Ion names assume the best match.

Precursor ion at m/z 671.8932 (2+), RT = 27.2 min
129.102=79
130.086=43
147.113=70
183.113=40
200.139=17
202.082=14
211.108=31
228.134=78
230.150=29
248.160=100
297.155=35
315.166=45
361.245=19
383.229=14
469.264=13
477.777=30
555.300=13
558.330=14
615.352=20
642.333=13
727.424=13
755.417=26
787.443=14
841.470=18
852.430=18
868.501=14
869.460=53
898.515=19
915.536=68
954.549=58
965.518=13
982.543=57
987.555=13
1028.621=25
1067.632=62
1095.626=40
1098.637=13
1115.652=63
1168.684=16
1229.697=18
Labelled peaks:
147.11  y1 +K
248.16  y2 +T
361.25  y3 +L
915.54  y8
1028.62  y9 +L
1115.65  y10 +S
558.33  y10²⁺
1229.70  y11 +N
615.35  y11²⁺
228.13  b2 +LN
315.17  b3 +S
755.42  b7
869.46  b8 +N
982.54  b9 +L
1095.63  b10 +L
129.10  y1-H2O
130.09  y1-NH3
230.15  y2-H2O
898.52  y8-NH3
1098.64  y10-NH3
211.11  b2-NH3
297.16  b3-H2O
852.43  b8-NH3
965.52  b9-NH3
200.14  a2
727.42  a7
841.47  a8
954.55  a9
1067.63  a10
202.08  internal NS
Assignment: LNSLGNRNLLTK
Confidence in the match: confident, 99%
Modified residues: none
Chemical formula: C57H103N19O18
Monoisotopic mass: 1341.7728 Da
Precursor mass error: -0.7 ppm
Intensity explained: 86%
Cleavages seen: 9 of 11
Neutral mass: 1341.772 Da

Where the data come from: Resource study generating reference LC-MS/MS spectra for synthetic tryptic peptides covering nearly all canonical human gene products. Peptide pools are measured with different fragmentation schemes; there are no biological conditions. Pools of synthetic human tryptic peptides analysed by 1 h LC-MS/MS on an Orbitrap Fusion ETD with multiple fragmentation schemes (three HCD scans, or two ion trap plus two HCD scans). Experimental condition: run type: standard. Fragmentation method: HCD. Material: synthetic peptides.